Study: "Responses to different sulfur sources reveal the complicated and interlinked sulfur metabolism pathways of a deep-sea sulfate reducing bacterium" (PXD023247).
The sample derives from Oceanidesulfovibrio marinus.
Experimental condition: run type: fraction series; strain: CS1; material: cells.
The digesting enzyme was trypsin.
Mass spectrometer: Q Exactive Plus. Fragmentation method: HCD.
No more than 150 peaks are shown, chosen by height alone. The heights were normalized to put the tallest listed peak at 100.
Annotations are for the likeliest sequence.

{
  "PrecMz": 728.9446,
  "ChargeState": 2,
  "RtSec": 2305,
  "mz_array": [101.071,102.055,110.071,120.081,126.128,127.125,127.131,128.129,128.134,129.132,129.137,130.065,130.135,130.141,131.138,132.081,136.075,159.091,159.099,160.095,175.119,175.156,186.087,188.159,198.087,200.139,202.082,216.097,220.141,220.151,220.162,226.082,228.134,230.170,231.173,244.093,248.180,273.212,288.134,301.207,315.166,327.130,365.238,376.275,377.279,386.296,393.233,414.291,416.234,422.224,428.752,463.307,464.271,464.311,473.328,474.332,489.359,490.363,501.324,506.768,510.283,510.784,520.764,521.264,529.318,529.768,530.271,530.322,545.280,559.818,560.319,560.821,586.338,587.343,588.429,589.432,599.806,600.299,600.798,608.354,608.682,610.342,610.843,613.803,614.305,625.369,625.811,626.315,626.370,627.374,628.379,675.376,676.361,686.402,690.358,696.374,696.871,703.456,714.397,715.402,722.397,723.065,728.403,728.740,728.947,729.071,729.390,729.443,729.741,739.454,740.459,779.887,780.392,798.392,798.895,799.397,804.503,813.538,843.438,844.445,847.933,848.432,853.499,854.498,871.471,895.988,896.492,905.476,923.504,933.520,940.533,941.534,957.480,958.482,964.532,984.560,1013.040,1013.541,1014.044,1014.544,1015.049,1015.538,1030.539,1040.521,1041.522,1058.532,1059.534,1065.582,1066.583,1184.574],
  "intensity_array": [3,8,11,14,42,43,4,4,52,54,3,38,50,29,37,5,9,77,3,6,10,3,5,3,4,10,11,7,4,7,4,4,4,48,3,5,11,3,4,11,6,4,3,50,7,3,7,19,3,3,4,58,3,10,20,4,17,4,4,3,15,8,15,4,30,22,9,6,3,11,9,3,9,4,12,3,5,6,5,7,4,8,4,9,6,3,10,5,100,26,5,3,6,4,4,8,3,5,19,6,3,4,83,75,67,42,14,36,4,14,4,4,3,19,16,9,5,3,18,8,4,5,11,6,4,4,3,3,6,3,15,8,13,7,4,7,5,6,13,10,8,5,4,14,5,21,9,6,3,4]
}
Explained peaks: precursor 2+ = 728.947, reporter ion = 129.132, reporter ion = 128.134, reporter ion = 130.135, y1 = 376.275, whole tag = 230.170, reporter ion = 127.125, reporter ion = 126.128, reporter ion = 131.138, precursor 2+ isotope = 729.443, reporter ion = 130.141, y2 = 473.328, b1 = 301.207, immonium E = 102.055, b8 = 984.560, y1 isotope = 377.279, reporter ion = 127.131, y2 isotope = 474.332, b7 = 871.471, reporter ion = 128.129, reporter ion = 129.137, b2 = 416.234, whole tag isotope = 231.173, a1 = 273.212, b3 = 545.280, y6 = 813.538
Call: [TMT6plex]-ADEVGGLIPK[TMT6plex]
Assignment confidence: 0.90
Mass error: +3.0 ppm; Intensity explained: 31%; Source protein: Type I-E CRISPR-associated protein Cas5/CasD (cas5e, A0ABX6NCV5); Organism: Oceanidesulfovibrio marinus; Order taken from the database: G5-L7
Likely co-fragmented peptide: [TMT6plex]-AIDGQENTWSNIYSK[TMT6plex], 3+, precursor 728.72. Ions: b2 = 414.291, y2 = 463.307, b3 = 529.318, b4 = 586.338, y3 = 626.370, b5 = 714.397, y4 = 739.454, b6 = 843.438, y5 = 853.499, y6 = 940.533, b7 = 957.480, b8 = 1058.532